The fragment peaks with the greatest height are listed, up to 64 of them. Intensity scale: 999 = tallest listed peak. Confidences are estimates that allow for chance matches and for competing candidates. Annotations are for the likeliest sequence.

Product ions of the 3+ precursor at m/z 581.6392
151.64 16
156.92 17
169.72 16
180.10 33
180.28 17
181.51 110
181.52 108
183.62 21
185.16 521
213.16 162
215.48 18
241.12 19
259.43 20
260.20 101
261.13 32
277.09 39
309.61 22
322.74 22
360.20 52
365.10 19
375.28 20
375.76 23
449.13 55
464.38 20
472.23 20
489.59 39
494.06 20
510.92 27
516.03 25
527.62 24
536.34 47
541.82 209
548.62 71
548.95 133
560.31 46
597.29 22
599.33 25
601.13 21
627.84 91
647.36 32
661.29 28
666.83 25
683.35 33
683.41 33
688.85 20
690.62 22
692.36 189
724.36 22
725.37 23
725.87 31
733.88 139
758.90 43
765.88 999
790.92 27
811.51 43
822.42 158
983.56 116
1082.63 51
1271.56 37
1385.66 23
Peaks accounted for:
ion	m/z
y2 +IK	260.20
y4 +YI	536.34
y5 +F	683.41
y6 +K	811.51
y8 +GD	983.56
y9 +V	1082.63
y9^2	541.82
y10^2 +D	599.33
y11^2 +G	627.84
y12^2 +E	692.36
y13^2 +M[Oxidation]	765.88
y13^3	510.92
y14^2 +I	822.42
y14^3	548.62
b2 +VI	213.16
b3 +M[Oxidation]	360.20
b6 +EGD	661.29
y12-H2O^2	683.35
y13-CH4SO^2	733.88
b6-CH4SO	597.29
a2	185.16
parent-CH4SO^3	560.31
internal IM[Oxidation]	261.13
internal M[Oxidation]E	277.09
internal M[Oxidation]EGD	449.13
y14^3+i	548.95
Candidates, best first:
- VIM[Oxidation]EGDVGDKFYIIK - very strong, 99%
Mods: oxidation on M3; Elemental formula: C80H127N17O24S; Precursor error: -0.2 ppm; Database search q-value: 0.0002; Protein match: cGMP-dependent protein kinase (CHLRE_12g493250v5, A8JDQ7); Protein positions: 223-237; Residues whose order the peaks leave open: G8-D9, Y12-I13, I14-K15

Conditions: The sample was prepared from Chlamydomonas reinhardtii. Sample details: strain: CC-4422 (dhc1b-3, mt+); genotype: dhc1b-3 temperature-sensitive dynein-2 heavy chain mutant; material: cilia; treatment: 34 °C for 10 hours, in situ DSSO cross-linking; medium: Tris-acetate-phosphate (TAP); extract: DSSO cross-linked peptides, size exclusion chromatography fraction; fraction: SEC C4. Enzyme: trypsin. Spectra were acquired on Orbitrap Eclipse.